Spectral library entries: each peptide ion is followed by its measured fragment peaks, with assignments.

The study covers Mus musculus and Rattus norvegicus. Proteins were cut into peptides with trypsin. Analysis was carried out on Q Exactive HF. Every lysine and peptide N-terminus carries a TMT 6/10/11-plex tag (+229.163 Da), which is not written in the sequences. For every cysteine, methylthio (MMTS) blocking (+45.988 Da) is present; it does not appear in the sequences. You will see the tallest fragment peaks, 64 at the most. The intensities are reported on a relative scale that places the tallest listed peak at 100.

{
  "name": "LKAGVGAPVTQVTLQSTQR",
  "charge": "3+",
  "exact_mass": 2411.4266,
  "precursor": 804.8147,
  "ions": [[110.071, 5], [138.054, 4], [158.091, 5, "y1-NH3"], [161.468, 5], [169.133, 4], [175.118, 12, "y1"], [186.152, 5], [186.186, 5], [195.075, 7], [197.127, 6], [215.137, 5], [226.626, 5], [227.102, 6], [230.112, 11], [230.169, 100, "intact tag"], [244.091, 5], [343.252, 7, "b1"], [376.274, 38], [447.311, 22], [450.323, 11], [464.320, 21, "b5++"], [492.834, 10, "b6++"], [514.352, 22], [528.350, 44, "b7++"], [548.358, 42], [562.338, 9], [626.412, 22, "b9++"], [661.440, 25], [726.368, 24], [732.399, 7, "y6"], [747.695, 8], [785.377, 8], [785.712, 25], [787.720, 8], [790.487, 10, "b12++"], [890.762, 8], [932.512, 8, "y8"], [1015.525, 10], [1055.688, 9, "b7"], [1161.620, 10, "y10"]]
}
ID confidence: 99%

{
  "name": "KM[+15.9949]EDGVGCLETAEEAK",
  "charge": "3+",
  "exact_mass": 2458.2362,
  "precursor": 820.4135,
  "ions": [[111.103, 4], [120.080, 9], [136.075, 7], [175.118, 12], [230.169, 100, "intact tag"], [273.112, 6], [357.197, 6], [376.274, 41, "y1"], [400.251, 7], [447.310, 30, "y2"], [457.769, 28], [489.768, 12, "b4++"], [506.186, 7], [521.815, 11], [535.812, 7], [564.323, 11], [576.353, 12, "y3"], [602.293, 11], [705.394, 13, "y4"], [759.886, 22], [776.427, 22, "y5"], [791.881, 20, "b10++"], [792.384, 22, "b10++ 13C"], [799.083, 57, "precursor-CH4SO+++"], [810.911, 8], [814.745, 9, "precursor-NH3+++"], [877.473, 23, "y6"], [1006.520, 20, "y7"], [1415.653, 9], [1481.719, 11, "y12"]]
}
ID confidence: 99%